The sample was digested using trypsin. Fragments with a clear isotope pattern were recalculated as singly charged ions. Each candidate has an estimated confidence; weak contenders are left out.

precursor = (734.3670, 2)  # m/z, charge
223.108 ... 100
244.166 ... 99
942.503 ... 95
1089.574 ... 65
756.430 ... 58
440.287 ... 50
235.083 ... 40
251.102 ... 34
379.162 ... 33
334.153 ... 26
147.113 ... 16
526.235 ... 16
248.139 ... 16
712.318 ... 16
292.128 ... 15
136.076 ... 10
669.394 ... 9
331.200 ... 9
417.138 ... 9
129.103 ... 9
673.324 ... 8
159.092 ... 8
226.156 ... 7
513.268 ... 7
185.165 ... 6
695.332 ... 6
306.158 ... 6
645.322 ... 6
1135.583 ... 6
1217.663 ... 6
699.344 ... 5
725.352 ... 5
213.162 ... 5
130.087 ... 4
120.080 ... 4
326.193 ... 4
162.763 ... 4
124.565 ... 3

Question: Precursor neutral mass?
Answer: M = (m/z − 1.00728) × 2 = 1466.719 Da.

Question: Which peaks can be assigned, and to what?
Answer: 147.113 (y1), 244.166 (y2), 440.287 (y4), 669.394 (y6), 756.430 (y7), 942.503 (y8), 1089.574 (y9), 251.102 (b2), 379.162 (b3), 526.235 (b4), 712.318 (b5), 129.103 (y1-18), 130.087 (y1-17), 226.156 (y2-18), 326.193 (y6-18^2), 223.108 (a2), 725.352 (p-18^2), 292.128 (internal YQ), 306.158 (internal FW-28), 334.153 (internal FW), 120.080 (Imm-F), 136.076 (Imm-Y), 159.092 (Imm-W)

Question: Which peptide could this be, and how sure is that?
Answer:
  SYQFWSTQPVPK (very strong)

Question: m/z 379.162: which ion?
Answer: You are looking at b3 at m/z 379.162, which corresponds to the first 3 residues (SYQ), charge 1+.